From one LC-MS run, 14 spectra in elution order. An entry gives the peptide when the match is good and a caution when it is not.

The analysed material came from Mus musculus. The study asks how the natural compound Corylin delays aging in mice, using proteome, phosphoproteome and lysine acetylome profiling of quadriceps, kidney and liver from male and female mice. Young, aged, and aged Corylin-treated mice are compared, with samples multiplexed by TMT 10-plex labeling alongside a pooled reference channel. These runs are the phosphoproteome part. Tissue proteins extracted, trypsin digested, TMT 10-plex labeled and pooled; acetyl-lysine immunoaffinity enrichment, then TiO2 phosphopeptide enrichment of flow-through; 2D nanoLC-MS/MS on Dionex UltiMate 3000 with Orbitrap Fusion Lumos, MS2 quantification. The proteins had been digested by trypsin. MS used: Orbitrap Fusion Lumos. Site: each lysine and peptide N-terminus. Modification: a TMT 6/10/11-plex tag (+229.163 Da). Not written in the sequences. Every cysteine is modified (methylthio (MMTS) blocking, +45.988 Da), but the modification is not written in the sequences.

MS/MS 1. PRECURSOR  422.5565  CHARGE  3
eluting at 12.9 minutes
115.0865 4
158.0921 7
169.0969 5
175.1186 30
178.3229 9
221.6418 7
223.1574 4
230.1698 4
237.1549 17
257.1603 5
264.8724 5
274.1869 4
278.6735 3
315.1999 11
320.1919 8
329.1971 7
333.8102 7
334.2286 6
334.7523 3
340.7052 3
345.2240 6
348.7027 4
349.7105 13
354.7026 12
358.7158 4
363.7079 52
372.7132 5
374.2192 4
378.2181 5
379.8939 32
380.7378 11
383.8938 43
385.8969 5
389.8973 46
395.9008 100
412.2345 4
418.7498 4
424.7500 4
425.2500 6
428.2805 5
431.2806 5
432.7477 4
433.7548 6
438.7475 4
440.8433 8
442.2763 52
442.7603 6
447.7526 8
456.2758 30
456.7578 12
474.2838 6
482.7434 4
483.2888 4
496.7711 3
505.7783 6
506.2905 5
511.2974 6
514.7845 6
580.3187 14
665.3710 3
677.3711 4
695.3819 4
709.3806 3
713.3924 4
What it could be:
#1 SRPSS[Phospho]PAVR (95%)
Molecular formula: C47[13C]4H90N16[15N]O18P | Theoretical neutral mass: 1264.6492 Da | Residues the ladder does not order: S1-R2, P3-S4
Ion assignments: 158.0921 y1-NH3 | 169.0969 int(PA) | 175.1186 y1 | 221.6418 y4++ | 230.1698 cleaved tag | 237.1549 b2++ | 257.1603 y2-NH3 | 274.1869 y2 | 320.1919 b4-H2O++ | 329.1971 b4++ | 345.2240 y3 | 363.7079 b5-H3PO4++ | 389.8973 prec-H3PO4+++ | 412.2345 b6-H3PO4++ | 425.2500 y4-NH3 | 442.2763 y4 | 447.7526 b7-H3PO4++ | 456.2758 b2-NH3 | 511.2974 y5-H3PO4 | 695.3819 y7-H3PO4

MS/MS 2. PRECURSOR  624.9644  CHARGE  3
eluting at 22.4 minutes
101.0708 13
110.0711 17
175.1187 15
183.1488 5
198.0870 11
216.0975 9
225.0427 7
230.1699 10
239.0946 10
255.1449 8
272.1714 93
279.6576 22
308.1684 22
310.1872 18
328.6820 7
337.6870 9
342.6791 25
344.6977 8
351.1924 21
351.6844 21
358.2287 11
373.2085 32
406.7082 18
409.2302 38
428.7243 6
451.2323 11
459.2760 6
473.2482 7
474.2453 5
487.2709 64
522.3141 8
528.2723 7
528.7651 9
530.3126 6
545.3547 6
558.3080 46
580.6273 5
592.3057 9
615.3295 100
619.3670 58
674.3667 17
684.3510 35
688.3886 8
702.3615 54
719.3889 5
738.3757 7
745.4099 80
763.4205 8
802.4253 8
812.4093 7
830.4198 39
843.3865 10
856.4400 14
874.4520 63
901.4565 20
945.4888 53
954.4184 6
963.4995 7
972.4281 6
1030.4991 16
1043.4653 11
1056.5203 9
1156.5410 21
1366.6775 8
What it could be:
#1 GAEAGSQAEGS[Phospho]PLHPR (99%)
Molecular formula: C72[13C]4H123N23[15N]O29P | Theoretical neutral mass: 1871.8730 Da | Residues the ladder does not order: G1-A2, G10-S11
Ion assignments: 101.0708 immonium Q | 110.0711 immonium H | 175.1187 y1 | 198.0870 int(SQ-H2O) | 216.0975 int(SQ) | 230.1699 cleaved tag | 255.1449 y2-NH3 | 272.1714 y2 | 310.1872 y5++ | 344.6977 y6-H3PO4++ | 358.2287 b2 | 373.2085 y7-H3PO4++ | 409.2302 y3 | 459.2760 a3 | 473.2482 y9-H3PO4++ | 487.2709 b3 | 522.3141 y4 | 530.3126 a4 | 558.3080 b4 | 592.3057 prec-H3PO4+++ | 615.3295 b5 | 619.3670 y5 | 674.3667 a6 | 684.3510 b6-H2O | 688.3886 y6-H3PO4 | 702.3615 b6 | 745.4099 y7-H3PO4 | 802.4253 a7 | 812.4093 b7-H2O | 830.4198 b7 | 843.3865 y7 | 874.4520 y8-H3PO4 | 901.4565 b8 | 945.4888 y9-H3PO4 | 954.4184 y8-H2O | 972.4281 y8 | 1030.4991 b9 | 1043.4653 y9 | 1156.5410 b11-H3PO4 | 1366.6775 b13-H3PO4

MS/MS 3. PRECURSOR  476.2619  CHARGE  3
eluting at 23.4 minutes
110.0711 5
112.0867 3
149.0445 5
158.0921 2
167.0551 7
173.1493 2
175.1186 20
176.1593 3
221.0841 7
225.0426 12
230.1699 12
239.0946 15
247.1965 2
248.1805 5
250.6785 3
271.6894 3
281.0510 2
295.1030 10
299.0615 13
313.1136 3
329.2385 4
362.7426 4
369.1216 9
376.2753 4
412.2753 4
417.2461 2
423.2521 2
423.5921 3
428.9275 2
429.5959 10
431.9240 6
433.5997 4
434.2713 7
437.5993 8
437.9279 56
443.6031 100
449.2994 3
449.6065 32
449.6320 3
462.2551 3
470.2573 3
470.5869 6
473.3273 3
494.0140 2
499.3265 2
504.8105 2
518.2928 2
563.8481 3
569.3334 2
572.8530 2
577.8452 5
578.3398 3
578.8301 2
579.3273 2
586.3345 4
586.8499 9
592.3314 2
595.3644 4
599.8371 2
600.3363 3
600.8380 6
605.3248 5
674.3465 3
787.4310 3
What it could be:
#1 RRLS[Phospho]STLER (99%)
Molecular formula: C53[13C]4H105N19[15N]O20P | Theoretical neutral mass: 1425.7656 Da | Residues the ladder does not order: R1-R2, L3-S4, L7-E8
Ion assignments: 112.0867 immonium R-NH3 | 158.0921 y1-NH3 | 175.1186 y1 | 230.1699 cleaved tag | 271.6894 b2++ | 362.7426 b4-H3PO4++ | 417.2461 y3 | 443.6031 prec-H3PO4+++ | 470.2573 prec-H2O+++ | 470.5869 prec-NH3+++ | 518.2928 y4 | 577.8452 b8-H3PO4++ | 605.3248 y5 | 674.3465 y6-H3PO4 | 787.4310 y7-H3PO4

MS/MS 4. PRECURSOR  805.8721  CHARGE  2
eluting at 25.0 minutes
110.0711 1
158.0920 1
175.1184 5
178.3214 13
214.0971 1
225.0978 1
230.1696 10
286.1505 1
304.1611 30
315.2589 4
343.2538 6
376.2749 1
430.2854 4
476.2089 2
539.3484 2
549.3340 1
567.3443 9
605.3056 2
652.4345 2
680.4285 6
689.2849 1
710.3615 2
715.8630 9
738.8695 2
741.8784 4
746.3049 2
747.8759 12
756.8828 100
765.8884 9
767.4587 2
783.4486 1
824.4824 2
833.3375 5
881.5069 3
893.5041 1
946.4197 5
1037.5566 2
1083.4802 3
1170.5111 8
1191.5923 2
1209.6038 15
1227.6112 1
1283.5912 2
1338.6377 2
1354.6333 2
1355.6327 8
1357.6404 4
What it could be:
#1 ISHLSGS[Phospho]GSGDER (70%)
#2 ISHLSGSGS[Phospho]GDER (30%)
Too few site-determining ions to place the modification firmly.
Ion assignments (first sequence): 110.0711 immonium H | 158.0920 y1-NH3 | 175.1184 y1 | 225.0978 int(SH) | 230.1696 cleaved tag | 286.1505 y2-H2O | 304.1611 y2 | 315.2589 a1 | 343.2538 b1 | 430.2854 b2 | 476.2089 y4 | 539.3484 a3 | 549.3340 b3-H2O | 567.3443 b3 | 605.3056 b11-H3PO4++ | 652.4345 a4 | 680.4285 b4 | 689.2849 y7-H3PO4 | 746.3049 y8-H3PO4 | 756.8828 prec-H3PO4++ | 767.4587 b5 | 824.4824 b6 | 833.3375 y9-H3PO4 | 893.5041 b7-H3PO4 | 946.4197 y10-H3PO4 | 1037.5566 b9-H3PO4 | 1083.4802 y11-H3PO4 | 1170.5111 y12-H3PO4 | 1209.6038 b11-H3PO4 | 1338.6377 b12-H3PO4

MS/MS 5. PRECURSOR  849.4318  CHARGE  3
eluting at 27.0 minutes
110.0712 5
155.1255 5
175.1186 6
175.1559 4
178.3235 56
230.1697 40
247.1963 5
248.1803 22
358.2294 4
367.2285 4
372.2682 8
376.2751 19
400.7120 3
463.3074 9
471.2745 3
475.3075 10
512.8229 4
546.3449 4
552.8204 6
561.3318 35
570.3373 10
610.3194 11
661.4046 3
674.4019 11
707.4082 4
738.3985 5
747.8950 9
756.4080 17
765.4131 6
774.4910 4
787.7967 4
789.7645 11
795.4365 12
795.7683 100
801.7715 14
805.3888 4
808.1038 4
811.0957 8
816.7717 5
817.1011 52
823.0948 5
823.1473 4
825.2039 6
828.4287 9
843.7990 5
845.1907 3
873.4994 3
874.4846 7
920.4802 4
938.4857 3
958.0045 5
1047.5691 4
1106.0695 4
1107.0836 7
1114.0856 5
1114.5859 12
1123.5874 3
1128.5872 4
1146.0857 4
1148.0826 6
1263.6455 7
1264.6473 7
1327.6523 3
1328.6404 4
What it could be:
#1 KRHS[Phospho]GDFGADAQGAM[Oxidation]SK (99%)
Molecular formula: C96[13C]12H176N28[15N]3O35PS | Theoretical neutral mass: 2545.2717 Da | Residues the ladder does not order: K1-R2, H3-S4, G5-D6, F7-A9, A11-Q12, G13-M15
Ion assignments: 110.0712 immonium H | 230.1697 cleaved tag | 372.2682 b2++ | 376.2751 y1 | 463.3074 y2 | 475.3075 b4-H3PO4++ | 546.3449 y3-CH4SO | 561.3318 b6-H3PO4++ | 610.3194 b6++ | 674.4019 y5-CH4SO | 738.3985 y5 | 747.8950 b9++ | 756.4080 b10-H3PO4++ | 805.3888 b10++ | 816.7717 prec-H3PO4+++ | 873.4994 y7-CH4SO | 920.4802 y7-NH3 | 1047.5691 b4 | 1263.6455 y11-CH4SO | 1264.6473 y11-CH4SO iso1 | 1327.6523 y11

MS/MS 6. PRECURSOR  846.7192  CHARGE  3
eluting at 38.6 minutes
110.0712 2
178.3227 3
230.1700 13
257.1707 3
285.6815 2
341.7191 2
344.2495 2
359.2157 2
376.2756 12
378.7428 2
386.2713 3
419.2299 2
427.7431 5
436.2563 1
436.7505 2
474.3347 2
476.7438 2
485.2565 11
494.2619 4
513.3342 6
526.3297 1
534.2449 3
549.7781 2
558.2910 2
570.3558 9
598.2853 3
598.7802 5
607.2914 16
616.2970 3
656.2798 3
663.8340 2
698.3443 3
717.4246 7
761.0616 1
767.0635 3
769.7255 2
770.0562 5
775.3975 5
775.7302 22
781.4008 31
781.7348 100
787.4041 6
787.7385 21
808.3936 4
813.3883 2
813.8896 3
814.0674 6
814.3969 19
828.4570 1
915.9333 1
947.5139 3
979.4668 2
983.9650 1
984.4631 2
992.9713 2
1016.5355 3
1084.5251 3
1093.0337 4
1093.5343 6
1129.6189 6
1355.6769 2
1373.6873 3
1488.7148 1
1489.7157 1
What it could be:
#1 RAS[Phospho]RGDDEDIS[Phospho]TEFGHK (95%)
Molecular formula: C94[13C]8H164N28[15N]2O41P2 | Theoretical neutral mass: 2537.1355 Da | Residues the ladder does not order: A2-D7, E8-D9, I10-S11, T12-E13
Ion assignments: 110.0712 immonium H | 230.1700 cleaved tag | 257.1707 y2++ | 285.6815 y3++ | 341.7191 b4-H3PO4++ | 359.2157 y4++ | 376.2756 y1 | 386.2713 b1 | 427.7431 b6-H3PO4++ | 485.2565 b7-H3PO4++ | 513.3342 y2 | 526.3297 b3-H3PO4 | 534.2449 b7++ | 549.7781 b8-H3PO4++ | 570.3558 y3 | 656.2798 b9++ | 663.8340 b10-H3PO4++ | 717.4246 y4 | 814.0674 prec-H3PO4+++ | 828.4570 y5-H2O | 947.5139 y6 | 1016.5355 y7-H3PO4 | 1129.6189 y8-H3PO4 | 1373.6873 y10-H3PO4 | 1488.7148 y11-H3PO4 | 1489.7157 y11-H3PO4 iso1

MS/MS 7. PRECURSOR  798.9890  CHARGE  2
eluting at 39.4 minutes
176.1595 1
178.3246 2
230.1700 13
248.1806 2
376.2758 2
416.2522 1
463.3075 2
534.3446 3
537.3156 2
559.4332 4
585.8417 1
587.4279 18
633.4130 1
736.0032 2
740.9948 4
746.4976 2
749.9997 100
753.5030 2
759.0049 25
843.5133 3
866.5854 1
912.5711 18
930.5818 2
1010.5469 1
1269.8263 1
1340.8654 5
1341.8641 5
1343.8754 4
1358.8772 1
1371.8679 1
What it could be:
#1 KPS[Phospho]LVASK (99%)
Molecular formula: C61[13C]12H129N13[15N]3O20P | Theoretical neutral mass: 1595.9620 Da | Residues the ladder does not order: P2-S3
Ion assignments: 230.1700 cleaved tag | 376.2758 y1 | 463.3075 y2 | 534.3446 y3 | 559.4332 a1 | 587.4279 b1 | 633.4130 y4 | 746.4976 y5 | 749.9997 prec-H3PO4++ | 753.5030 b3-H3PO4 | 866.5854 b4-H3PO4 | 912.5711 y7-H3PO4 | 1010.5469 y7

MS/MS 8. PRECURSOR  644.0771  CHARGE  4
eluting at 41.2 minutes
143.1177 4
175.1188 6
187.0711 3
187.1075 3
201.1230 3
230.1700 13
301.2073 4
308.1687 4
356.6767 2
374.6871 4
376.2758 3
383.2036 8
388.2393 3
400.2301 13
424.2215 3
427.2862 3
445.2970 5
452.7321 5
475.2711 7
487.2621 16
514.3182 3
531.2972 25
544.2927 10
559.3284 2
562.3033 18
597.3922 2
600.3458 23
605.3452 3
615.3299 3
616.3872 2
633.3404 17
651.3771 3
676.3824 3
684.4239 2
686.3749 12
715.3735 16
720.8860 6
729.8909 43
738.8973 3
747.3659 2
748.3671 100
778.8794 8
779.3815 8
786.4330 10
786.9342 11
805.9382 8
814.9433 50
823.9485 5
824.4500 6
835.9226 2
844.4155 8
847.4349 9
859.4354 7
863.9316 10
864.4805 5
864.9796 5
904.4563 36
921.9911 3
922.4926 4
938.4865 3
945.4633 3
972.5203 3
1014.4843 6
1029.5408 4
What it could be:
#1 ASSSADVGISKS[Phospho]TEDLSPQR (90%)
Molecular formula: C98[13C]8H180N27[15N]2O42P | Theoretical neutral mass: 2572.2787 Da | Residues the ladder does not order: S10-S12, P18-Q19
Ion assignments: 175.1188 y1 | 187.0711 int(AD) | 201.1230 int(IS) | 230.1700 cleaved tag | 301.2073 b1 | 383.2036 y3-NH3 | 388.2393 b2 | 400.2301 y3 | 427.2862 int(SK-H2O) | 445.2970 int(SK) | 475.2711 b3 | 487.2621 y4 | 544.2927 b4-H2O | 562.3033 b4 | 600.3458 y5 | 605.3452 a5 | 615.3299 b5-H2O | 633.3404 b5 | 686.3749 y10-H3PO4++ | 715.3735 y6 | 729.8909 y11-H3PO4++ | 748.3671 b6 | 778.8794 y11++ | 779.3815 y11++ iso1 | 786.4330 y12-H3PO4++ | 786.9342 y12-H3PO4++ iso1 | 814.9433 y13-H3PO4++ | 844.4155 y7 | 847.4349 b7 | 863.9316 y13++ | 864.4805 y14-H3PO4++ | 864.9796 y14-H3PO4++ iso1 | 904.4563 b8 | 921.9911 y15-H3PO4++ | 922.4926 y15-H3PO4++ iso1 | 938.4865 b15-H3PO4++ | 945.4633 y8 | 1014.4843 y9-H3PO4

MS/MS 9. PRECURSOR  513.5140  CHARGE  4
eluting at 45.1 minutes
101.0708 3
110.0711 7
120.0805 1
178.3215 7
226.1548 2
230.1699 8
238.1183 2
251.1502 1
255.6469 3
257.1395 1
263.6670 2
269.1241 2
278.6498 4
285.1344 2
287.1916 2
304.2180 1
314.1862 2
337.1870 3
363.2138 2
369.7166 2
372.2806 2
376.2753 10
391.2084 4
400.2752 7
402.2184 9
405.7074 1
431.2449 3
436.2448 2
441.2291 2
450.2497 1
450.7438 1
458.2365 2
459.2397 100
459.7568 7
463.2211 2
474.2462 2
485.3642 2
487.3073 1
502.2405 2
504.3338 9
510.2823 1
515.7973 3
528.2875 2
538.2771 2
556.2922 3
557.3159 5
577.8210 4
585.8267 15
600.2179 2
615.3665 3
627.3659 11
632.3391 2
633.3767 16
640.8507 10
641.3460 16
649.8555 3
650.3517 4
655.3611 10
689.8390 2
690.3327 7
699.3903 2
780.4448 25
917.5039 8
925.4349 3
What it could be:
#1 GDGPVQGT[Phospho]IHFEQK (99%)
Molecular formula: C82[13C]8H142N21[15N]2O29P | Theoretical neutral mass: 2050.0291 Da | Residues the ladder does not order: Q6-T8
Ion assignments: 101.0708 immonium Q | 110.0711 immonium H | 120.0805 immonium F | 230.1699 cleaved tag | 251.1502 int(IH) | 257.1395 int(HF-CO) | 285.1344 int(HF) | 287.1916 b1 | 376.2753 y1 | 402.2184 b2 | 431.2449 a3 | 441.2291 b3-H2O | 450.2497 y5-H2O++ | 450.7438 y5-NH3++ | 459.2397 b3 | 487.3073 y2-NH3 | 504.3338 y2 | 515.7973 y6++ | 538.2771 b4-H2O | 556.2922 b4 | 557.3159 y7-H3PO4++ | 585.8267 y8-H3PO4++ | 615.3665 y3-H2O | 627.3659 a5 | 633.3767 y3 | 649.8555 y9-H3PO4++ | 650.3517 y9-H3PO4++ iso1 | 655.3611 b5 | 689.8390 y9-H2O++ | 690.3327 y9-NH3++ | 699.3903 y10-H3PO4++ | 780.4448 y4 | 917.5039 y5

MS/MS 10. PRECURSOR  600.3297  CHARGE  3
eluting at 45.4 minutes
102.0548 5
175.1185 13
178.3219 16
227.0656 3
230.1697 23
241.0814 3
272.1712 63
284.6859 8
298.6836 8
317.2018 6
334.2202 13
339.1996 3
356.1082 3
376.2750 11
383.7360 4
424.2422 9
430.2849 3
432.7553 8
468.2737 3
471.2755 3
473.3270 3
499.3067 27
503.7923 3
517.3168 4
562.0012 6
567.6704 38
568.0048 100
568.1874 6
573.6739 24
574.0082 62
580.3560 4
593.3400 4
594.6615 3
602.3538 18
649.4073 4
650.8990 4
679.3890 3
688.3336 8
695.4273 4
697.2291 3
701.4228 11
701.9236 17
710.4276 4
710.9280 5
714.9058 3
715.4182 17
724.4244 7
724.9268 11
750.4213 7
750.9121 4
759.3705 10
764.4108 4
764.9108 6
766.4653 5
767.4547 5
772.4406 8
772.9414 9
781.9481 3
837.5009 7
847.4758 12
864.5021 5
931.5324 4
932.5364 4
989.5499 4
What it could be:
#1 SLS[Phospho]PVAAPPLREPR (99%)
Molecular formula: C74[13C]4H133N21[15N]O24P | Theoretical neutral mass: 1797.9705 Da | Residues the ladder does not order: S3-V5, P9-E12
Ion assignments: 102.0548 immonium E | 175.1185 y1 | 230.1697 cleaved tag | 272.1712 y2 | 317.2018 b1 | 339.1996 int(PVAA) | 424.2422 y7-NH3++ | 430.2849 b2 | 432.7553 y7++ | 468.2737 y8++ | 499.3067 b3-H3PO4 | 503.7923 y9++ | 567.6704 prec-H3PO4+++ | 593.3400 y11-NH3++ | 650.8990 b11-H3PO4++ | 695.4273 b5-H3PO4 | 715.4182 b12-H3PO4++ | 750.4213 y6-NH3 | 764.4108 b12++ | 764.9108 b12++ iso1 | 766.4653 b6-H3PO4 | 767.4547 y6 | 837.5009 b7-H3PO4 | 847.4758 y7-NH3 | 864.5021 y7 | 989.5499 y9-NH3

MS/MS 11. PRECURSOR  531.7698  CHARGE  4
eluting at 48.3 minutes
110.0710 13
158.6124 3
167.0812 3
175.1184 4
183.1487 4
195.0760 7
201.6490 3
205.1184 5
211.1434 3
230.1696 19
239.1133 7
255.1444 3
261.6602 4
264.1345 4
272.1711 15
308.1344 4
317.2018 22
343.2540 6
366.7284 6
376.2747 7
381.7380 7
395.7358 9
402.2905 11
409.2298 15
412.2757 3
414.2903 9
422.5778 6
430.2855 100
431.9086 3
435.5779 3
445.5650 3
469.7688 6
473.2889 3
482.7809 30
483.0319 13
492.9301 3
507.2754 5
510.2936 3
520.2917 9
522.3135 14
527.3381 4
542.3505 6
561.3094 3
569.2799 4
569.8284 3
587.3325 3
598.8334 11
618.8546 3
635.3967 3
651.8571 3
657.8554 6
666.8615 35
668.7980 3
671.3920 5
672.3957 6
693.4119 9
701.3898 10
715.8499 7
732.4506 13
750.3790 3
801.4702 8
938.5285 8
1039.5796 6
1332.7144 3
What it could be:
#1 SLPPS[Phospho]PVTHS[Phospho]PLLHPR (99%)
Molecular formula: C87[13C]4H149N24[15N]O29P2 | Theoretical neutral mass: 2123.0533 Da | Residues the ladder does not order: P4-V7, T8-S10
Ion assignments: 110.0710 immonium H | 175.1184 y1 | 183.1487 int(LP-CO) | 205.1184 y3++ | 211.1434 int(LP) | 230.1696 cleaved tag | 239.1133 int(TH) | 255.1444 y2-NH3 | 261.6602 y4++ | 272.1711 y2 | 317.2018 b1 | 366.7284 y6++ | 402.2905 a2 | 409.2298 y3 | 412.2757 b2-H2O | 430.2855 b2 | 469.7688 y8-H3PO4++ | 507.2754 prec-H3PO4++++ | 520.2917 y9-H3PO4++ | 522.3135 y4 | 527.3381 b3 | 569.2799 y9++ | 569.8284 y10-H3PO4++ | 635.3967 y5 | 693.4119 b5-H3PO4 | 732.4506 y6 | 750.3790 y13-H3PO4++ | 801.4702 y7-H3PO4 | 938.5285 y8-H3PO4 | 1039.5796 y9-H3PO4

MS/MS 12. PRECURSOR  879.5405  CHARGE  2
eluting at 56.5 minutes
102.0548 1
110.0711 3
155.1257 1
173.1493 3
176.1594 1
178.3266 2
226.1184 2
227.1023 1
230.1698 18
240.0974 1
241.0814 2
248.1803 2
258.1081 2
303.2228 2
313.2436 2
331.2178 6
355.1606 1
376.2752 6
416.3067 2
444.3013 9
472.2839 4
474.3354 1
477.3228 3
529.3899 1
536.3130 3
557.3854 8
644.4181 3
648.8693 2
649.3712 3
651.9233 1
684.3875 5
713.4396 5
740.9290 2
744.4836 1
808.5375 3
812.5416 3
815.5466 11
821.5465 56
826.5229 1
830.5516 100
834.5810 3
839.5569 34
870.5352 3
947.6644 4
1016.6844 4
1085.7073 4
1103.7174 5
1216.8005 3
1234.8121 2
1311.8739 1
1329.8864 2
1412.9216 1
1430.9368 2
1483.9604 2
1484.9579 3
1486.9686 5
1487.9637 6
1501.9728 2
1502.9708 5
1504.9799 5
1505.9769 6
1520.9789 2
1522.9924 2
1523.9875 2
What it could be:
#1 TLLSS[Phospho]LKTK (98%)
Molecular formula: C68[13C]12H144N14[15N]3O23P | Theoretical neutral mass: 1757.0672 Da | Residues the ladder does not order: none
Ion assignments: 230.1698 cleaved tag | 303.2228 a1 | 331.2178 b1 | 376.2752 y1 | 416.3067 a2 | 444.3013 b2 | 474.3354 y4++ | 477.3228 y2 | 529.3899 a3 | 557.3854 b3 | 644.4181 b4 | 713.4396 b5-H3PO4 | 826.5229 b6-H3PO4 | 830.5516 prec-H3PO4++ | 834.5810 y3 | 870.5352 prec-H2O++ | 947.6644 y4 | 1016.6844 y5-H3PO4 | 1103.7174 y6-H3PO4 | 1216.8005 y7-H3PO4 | 1329.8864 y8-H3PO4

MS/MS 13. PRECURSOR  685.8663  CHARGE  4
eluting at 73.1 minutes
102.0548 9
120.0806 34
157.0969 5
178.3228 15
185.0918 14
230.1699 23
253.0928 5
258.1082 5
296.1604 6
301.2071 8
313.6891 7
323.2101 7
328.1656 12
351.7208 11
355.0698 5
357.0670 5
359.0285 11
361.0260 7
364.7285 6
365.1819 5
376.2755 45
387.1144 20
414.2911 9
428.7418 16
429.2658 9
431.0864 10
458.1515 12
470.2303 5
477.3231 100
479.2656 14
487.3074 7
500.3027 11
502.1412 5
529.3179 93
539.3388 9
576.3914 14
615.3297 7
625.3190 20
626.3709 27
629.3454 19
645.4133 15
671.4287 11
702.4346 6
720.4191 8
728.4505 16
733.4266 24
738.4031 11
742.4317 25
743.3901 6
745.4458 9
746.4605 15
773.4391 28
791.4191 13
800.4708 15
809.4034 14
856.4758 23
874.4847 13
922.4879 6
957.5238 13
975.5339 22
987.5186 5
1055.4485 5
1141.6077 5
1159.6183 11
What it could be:
#1 ALDPFTTPSPPTSLEITS[Phospho]VTK (99%)
Molecular formula: C115[13C]8H201N24[15N]2O41P | Theoretical neutral mass: 2739.4389 Da | Residues the ladder does not order: P8-S9, P10-E15, I16-T17
Ion assignments: 102.0548 immonium E | 120.0806 immonium F | 157.0969 int(PS-CO) | 185.0918 int(PS) | 230.1699 cleaved tag | 296.1604 int(PPT) | 301.2071 b1 | 323.2101 y4-H3PO4++ | 376.2755 y1 | 414.2911 b2 | 477.3231 y2 | 479.2656 y6++ | 529.3179 b3 | 576.3914 y3 | 625.3190 int(PPTSLE) | 626.3709 b4 | 645.4133 y4-H3PO4 | 742.4317 y12-H3PO4++ | 743.3901 y4 | 745.4458 a5 | 746.4605 y5-H3PO4 | 773.4391 b5 | 791.4191 y12++ | 856.4758 b6-H2O | 874.4847 b6 | 957.5238 y6 | 975.5339 b7 | 1141.6077 b9-H2O | 1159.6183 b9

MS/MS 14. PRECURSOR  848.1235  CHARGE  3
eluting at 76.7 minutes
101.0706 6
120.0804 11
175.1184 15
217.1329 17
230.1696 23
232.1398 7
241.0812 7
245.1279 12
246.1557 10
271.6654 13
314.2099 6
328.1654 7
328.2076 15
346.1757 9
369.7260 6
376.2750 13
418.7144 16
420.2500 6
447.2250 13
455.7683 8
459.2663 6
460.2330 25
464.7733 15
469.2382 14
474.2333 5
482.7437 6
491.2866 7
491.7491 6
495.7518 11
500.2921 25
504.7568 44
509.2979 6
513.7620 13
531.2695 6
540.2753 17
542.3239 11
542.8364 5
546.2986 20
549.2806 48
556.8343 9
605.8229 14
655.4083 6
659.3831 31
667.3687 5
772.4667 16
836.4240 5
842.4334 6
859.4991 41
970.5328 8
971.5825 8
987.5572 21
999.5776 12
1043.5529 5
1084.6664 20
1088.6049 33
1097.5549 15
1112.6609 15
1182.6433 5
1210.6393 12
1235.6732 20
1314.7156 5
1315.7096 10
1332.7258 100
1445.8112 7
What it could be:
#1 RSS[Phospho]LTTAALPFTQSILSQVGR (60%)
#2 RS[Phospho]SLTTAALPFTQSILSQVGR (35%)
Too few site-determining ions to place the modification firmly.
Ion assignments (first sequence): 101.0706 immonium Q | 120.0804 immonium F | 175.1184 y1 | 217.1329 int(PF-CO) | 230.1696 cleaved tag | 232.1398 y2 | 245.1279 int(PF) | 271.6654 b3-H3PO4++ | 314.2099 int(SIL) | 328.1654 int(PFT-H2O) | 328.2076 b4-H3PO4++ | 346.1757 int(PFT) | 418.7144 b5-H2O++ | 459.2663 y4 | 464.7733 b7-H3PO4++ | 469.2382 b6-H2O++ | 474.2333 int(PFTQ) | 500.2921 b8-H3PO4++ | 504.7568 b7-H2O++ | 513.7620 b7++ | 540.2753 b8-H2O++ | 542.3239 b3-H3PO4 | 546.2986 y5 | 549.2806 b8++ | 556.8343 b9-H3PO4++ | 605.8229 b9++ | 655.4083 b4-H3PO4 | 659.3831 y6 | 772.4667 y7 | 836.4240 b5-H2O | 842.4334 b13++ | 859.4991 y8 | 970.5328 y9-NH3 | 987.5572 y9 | 999.5776 b8-H3PO4 | 1088.6049 y10 | 1097.5549 b8 | 1112.6609 b9-H3PO4 | 1182.6433 a9 | 1210.6393 b9 | 1235.6732 y11 | 1314.7156 y12-H2O | 1315.7096 y12-NH3 | 1332.7258 y12 | 1445.8112 y13